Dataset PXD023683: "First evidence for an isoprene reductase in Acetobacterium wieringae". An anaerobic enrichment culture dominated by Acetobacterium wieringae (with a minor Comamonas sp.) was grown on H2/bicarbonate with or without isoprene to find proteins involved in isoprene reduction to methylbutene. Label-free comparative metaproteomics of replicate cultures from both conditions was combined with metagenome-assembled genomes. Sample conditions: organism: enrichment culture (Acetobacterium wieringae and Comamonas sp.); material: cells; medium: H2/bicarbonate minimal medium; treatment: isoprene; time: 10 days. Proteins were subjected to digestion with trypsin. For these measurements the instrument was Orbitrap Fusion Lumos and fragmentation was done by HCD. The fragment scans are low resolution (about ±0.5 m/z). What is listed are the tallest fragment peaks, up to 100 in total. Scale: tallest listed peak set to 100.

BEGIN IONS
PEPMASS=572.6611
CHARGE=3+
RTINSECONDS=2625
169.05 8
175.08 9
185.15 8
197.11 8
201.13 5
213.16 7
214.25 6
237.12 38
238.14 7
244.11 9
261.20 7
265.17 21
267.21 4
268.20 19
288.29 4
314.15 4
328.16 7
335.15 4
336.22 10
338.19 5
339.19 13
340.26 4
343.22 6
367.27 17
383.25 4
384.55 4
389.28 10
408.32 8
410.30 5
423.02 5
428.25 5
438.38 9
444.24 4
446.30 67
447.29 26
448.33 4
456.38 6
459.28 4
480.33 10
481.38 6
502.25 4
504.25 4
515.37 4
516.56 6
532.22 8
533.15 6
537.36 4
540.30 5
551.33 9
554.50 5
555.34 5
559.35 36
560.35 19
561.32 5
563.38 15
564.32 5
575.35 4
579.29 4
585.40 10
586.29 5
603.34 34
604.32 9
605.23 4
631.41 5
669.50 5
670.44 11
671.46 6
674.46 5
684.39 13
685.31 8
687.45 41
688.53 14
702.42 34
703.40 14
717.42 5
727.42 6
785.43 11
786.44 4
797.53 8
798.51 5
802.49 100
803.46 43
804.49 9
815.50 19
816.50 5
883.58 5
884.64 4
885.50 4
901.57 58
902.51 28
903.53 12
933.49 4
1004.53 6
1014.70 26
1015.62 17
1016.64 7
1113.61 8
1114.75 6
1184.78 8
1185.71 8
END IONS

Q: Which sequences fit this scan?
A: TYAPVAVLVDQLGTIR
ID confidence: almost certain

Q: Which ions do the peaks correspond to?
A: 175.08 -> y_1, 237.12 -> a_2, 265.17 -> b_2, 288.29 -> y_2, 336.22 -> b_3, 389.28 -> y_3, 408.32 -> b_8^2+, 428.25 -> y_4-H2O, 446.30 -> y_4, 447.29 -> y_4 13C, 532.22 -> b_5, 559.35 -> y_5, 585.40 -> b_6-H2O, 586.29 -> b_6-H2O 13C, 603.34 -> b_6, 604.32 -> b_6 13C, 669.50 -> y_6-H2O, 670.44 -> y_6-NH3, 671.46 -> y_6-NH3 13C, 684.39 -> b_7-H2O, 687.45 -> y_6, 688.53 -> y_6 13C, 702.42 -> b_7, 703.40 -> b_7 13C, 785.43 -> y_7-NH3, 786.44 -> y_7-NH3 13C, 797.53 -> b_8-H2O, 798.51 -> b_8-H2O 13C, 802.49 -> y_7, 803.46 -> y_7 13C, 815.50 -> b_8, 816.50 -> b_8 13C, 883.58 -> y_8-H2O, 901.57 -> y_8, 902.51 -> y_8 13C, 1014.70 -> y_9, 1015.62 -> y_9 13C, 1113.61 -> y_10, 1114.75 -> y_10 13C, 1184.78 -> y_11, 1185.71 -> y_11 13C

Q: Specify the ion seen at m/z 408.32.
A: m/z 408.32 is assigned as b_8^2+, that is, the first 8 residues (TYAPVAVL), charge 2+.

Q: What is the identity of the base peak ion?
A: m/z 802.49 represents y_7, namely the last 7 residues (DQLGTIR), charge 1+.